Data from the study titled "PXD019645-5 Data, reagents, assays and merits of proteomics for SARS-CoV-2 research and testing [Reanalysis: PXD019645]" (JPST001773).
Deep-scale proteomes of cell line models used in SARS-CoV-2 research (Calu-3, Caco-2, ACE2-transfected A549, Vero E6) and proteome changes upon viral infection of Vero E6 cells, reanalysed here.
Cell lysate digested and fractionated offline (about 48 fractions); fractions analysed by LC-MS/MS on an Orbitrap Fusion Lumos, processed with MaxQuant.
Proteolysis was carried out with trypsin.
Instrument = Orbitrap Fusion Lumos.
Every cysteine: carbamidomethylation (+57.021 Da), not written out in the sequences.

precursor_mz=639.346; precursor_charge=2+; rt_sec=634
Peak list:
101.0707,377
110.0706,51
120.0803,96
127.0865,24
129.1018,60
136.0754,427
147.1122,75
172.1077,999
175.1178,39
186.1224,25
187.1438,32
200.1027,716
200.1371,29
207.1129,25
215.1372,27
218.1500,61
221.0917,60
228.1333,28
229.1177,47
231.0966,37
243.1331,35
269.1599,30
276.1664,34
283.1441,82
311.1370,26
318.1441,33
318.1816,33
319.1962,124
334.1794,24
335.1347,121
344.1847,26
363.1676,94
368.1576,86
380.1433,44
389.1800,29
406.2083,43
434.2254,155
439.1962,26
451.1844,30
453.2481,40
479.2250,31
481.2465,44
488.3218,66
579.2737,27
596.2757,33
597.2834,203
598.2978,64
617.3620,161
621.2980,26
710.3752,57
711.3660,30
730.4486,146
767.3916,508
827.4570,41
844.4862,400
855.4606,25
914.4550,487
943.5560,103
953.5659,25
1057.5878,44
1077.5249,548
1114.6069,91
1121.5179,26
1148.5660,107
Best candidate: YGNVNLELVTR
Confidence: 99%
Modifications: none
Theoretical neutral mass: 1276.6776 Da
Neutral mass: 1276.677 Da
Order not shown by the fragments: L8-V9
Assigned peaks: 136.08 [immonium Y], 175.12 [y(1)+], 221.09 [b(2)+], 276.17 [y(2)+], 335.13 [b(3)+], 488.32 [y(4)+], 617.36 [y(5)+], 730.45 [y(6)+], 827.46 [y(7)-NH3+], 844.49 [y(7)+], 943.56 [y(8)+], 1057.59 [y(9)+], 1114.61 [y(10)+]